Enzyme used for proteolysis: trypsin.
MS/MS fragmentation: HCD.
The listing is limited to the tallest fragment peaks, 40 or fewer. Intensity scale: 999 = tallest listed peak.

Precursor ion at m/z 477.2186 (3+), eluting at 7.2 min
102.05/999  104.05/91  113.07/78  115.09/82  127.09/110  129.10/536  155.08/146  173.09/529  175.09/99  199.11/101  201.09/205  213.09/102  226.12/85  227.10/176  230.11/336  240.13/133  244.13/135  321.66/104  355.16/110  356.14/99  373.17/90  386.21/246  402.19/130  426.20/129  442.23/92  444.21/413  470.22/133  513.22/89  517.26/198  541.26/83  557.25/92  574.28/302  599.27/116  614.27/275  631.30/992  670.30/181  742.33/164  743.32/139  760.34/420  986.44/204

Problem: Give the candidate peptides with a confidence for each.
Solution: AEKDPEEGGMRPN
Confidence: high, 99%

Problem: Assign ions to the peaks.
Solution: y2 (230.11); y3 (386.21); y4 (517.26); y5 (574.28); y6 (631.30); y7 (760.34); y9 (986.44); b2 (201.09); b4 (444.21); b5 (541.26); b6 (670.30); y2-NH3 (213.09); y5-NH3 (557.25); y6-NH3 (614.27); y7-H2O (742.33); y7-NH3 (743.32); b4-H2O (426.20); a2 (173.09); int. PE-CO (199.11); int. PE (227.10); int. KD (244.13); int. EKD-H2O (355.16); int. PEE (356.14); int. EKD (373.17); int. GGMR (402.19); int. EKDP (470.22); imm. E (102.05); imm. M (104.05)